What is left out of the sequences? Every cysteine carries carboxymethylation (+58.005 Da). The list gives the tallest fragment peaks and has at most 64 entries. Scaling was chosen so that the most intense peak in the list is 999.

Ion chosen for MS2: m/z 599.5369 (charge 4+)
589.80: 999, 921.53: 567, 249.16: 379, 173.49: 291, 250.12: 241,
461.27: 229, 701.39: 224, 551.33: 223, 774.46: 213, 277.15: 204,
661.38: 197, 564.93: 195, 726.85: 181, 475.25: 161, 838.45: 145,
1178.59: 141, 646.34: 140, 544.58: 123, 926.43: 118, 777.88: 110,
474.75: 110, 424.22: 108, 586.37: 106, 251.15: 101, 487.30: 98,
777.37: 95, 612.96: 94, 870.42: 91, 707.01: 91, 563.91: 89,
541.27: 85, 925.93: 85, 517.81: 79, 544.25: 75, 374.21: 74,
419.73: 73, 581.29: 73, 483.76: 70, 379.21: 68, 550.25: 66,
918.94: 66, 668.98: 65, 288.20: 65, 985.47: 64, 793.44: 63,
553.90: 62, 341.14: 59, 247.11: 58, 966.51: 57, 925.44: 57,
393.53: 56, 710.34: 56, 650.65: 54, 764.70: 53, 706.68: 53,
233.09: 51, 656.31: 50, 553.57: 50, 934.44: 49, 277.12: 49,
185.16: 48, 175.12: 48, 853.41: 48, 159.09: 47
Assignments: 159.09 immonium W; 175.12 y1; 249.16 internal-YL-CO; 250.12 a2; 251.15 internal-LH; 277.15 internal-YL; 341.14 internal-PDQ; 374.21 y3; 379.21 internal-LHQ; 393.53 y10³⁺; 419.73 y7²⁺; 474.75 y8-H2O²⁺; 475.25 y8-NH3²⁺; 483.76 y8²⁺; 487.30 y4; 541.27 y9²⁺; 581.29 y10-NH3²⁺; 586.37 y5; 589.80 y10²⁺; 646.34 y11²⁺; 656.31 b5; 668.98 y16³⁺; 701.39 y6; 706.68 y17³⁺; 707.01 y17³⁺ iso1; 726.85 y12²⁺; 777.37 y13²⁺; 777.88 y13²⁺ iso1; 838.45 y7; 870.42 y14²⁺; 925.44 b7-H2O; 925.93 y15-NH3²⁺; 926.43 y15-NH3²⁺ iso1; 934.44 y15²⁺; 966.51 y8; 1178.59 y10
Likeliest peptide: NYLHQWTCLPDQHDVIQAR, probability 99%
Precursor error: +0.4 ppm | Backbone bonds with an ion: 16 of 18

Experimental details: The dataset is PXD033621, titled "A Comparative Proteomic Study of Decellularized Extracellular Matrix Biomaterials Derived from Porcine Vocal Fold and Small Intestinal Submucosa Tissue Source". Sample from Sus scrofa. Sample details: material: vocal fold; treatment: decellularized. The peptides result from digestion with trypsin. For these measurements the instrument was Orbitrap Fusion.